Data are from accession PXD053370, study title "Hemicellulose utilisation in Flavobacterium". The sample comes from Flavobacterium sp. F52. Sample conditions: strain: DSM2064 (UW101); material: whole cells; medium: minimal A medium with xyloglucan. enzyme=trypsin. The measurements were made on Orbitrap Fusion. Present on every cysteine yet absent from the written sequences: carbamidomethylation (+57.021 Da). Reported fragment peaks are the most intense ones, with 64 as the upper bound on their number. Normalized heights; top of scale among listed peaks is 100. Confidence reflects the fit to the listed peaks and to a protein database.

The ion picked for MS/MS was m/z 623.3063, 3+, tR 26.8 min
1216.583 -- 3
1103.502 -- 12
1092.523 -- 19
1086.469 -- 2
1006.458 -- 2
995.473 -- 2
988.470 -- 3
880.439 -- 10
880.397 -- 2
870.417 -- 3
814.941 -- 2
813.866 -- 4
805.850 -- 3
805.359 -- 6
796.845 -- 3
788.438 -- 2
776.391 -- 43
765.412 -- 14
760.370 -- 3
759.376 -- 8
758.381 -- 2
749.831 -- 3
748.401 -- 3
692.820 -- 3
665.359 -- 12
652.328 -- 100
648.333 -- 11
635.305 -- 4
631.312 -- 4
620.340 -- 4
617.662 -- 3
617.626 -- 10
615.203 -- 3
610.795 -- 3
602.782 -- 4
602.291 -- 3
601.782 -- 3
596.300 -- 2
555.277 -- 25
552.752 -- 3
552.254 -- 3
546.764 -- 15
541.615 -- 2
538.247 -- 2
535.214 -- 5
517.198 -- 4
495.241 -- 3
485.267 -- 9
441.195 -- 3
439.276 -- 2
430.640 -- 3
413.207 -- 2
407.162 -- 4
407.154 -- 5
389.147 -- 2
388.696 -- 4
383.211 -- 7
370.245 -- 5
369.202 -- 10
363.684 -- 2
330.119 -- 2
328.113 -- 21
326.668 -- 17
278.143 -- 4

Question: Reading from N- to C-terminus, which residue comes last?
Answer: Arginine, i.e. R.

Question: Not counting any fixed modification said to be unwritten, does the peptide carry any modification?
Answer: No modifications to list.

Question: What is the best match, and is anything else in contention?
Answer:
1. KIQDYQPDDLPWHGR, probability 99%

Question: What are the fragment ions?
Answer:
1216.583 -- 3 b10
1103.502 -- 12 b9
1092.523 -- 19 y9
1086.469 -- 2 b9-NH3
1006.458 -- 2 ?
995.473 -- 2 y8
988.470 -- 3 b8
880.439 -- 10 y7
880.397 -- 2 ?
870.417 -- 3 y14(2+)
814.941 -- 2 ?
813.866 -- 4 y13(2+)
805.850 -- 3 ?
805.359 -- 6 y13-NH3(2+)
796.845 -- 3 ?
788.438 -- 2 ?
776.391 -- 43 b6
765.412 -- 14 y6
760.370 -- 3 ?
759.376 -- 8 ?
758.381 -- 2 b6-H2O
749.831 -- 3 y12(2+)
748.401 -- 3 a6
692.820 -- 3 ?
665.359 -- 12 ?
652.328 -- 100 y5
648.333 -- 11 b5
635.305 -- 4 y5-NH3
631.312 -- 4 b5-NH3
620.340 -- 4 a5
617.662 -- 3 ?
617.626 -- 10 p-NH3(3+)
615.203 -- 3 ?
610.795 -- 3 y10(2+)
602.782 -- 4 ?
602.291 -- 3 ?
601.782 -- 3 y10-H2O(2+)
596.300 -- 2 ?
555.277 -- 25 y4
552.752 -- 3 b9(2+) 13C
552.254 -- 3 b9(2+)
546.764 -- 15 y9(2+)
541.615 -- 2 ?
538.247 -- 2 y4-NH3
535.214 -- 5 internal QDYQ
517.198 -- 4 ?
495.241 -- 3 ?
485.267 -- 9 b4
441.195 -- 3 internal PDDL
439.276 -- 2 ?
430.640 -- 3 ?
413.207 -- 2 ?
407.162 -- 4 ?
407.154 -- 5 internal QDY
389.147 -- 2 ?
388.696 -- 4 b6(2+)
383.211 -- 7 y6(2+)
370.245 -- 5 b3
369.202 -- 10 y3
363.684 -- 2 ?
330.119 -- 2 ?
328.113 -- 21 internal PDD
326.668 -- 17 y5(2+)
278.143 -- 4 y4(2+)

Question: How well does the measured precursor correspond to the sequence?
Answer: That is an error of -2.3 ppm, since the calculated m/z is 623.3077.

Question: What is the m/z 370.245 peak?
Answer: It is b3 at m/z 370.245: the first 3 residues (KIQ), charge 1+.

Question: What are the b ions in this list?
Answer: b3, b4, b5, b6, b8, b9 and b10.

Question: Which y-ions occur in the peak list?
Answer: y3, y4, y5, y6, y7, y8, y9, y10, y12, y13 and y14.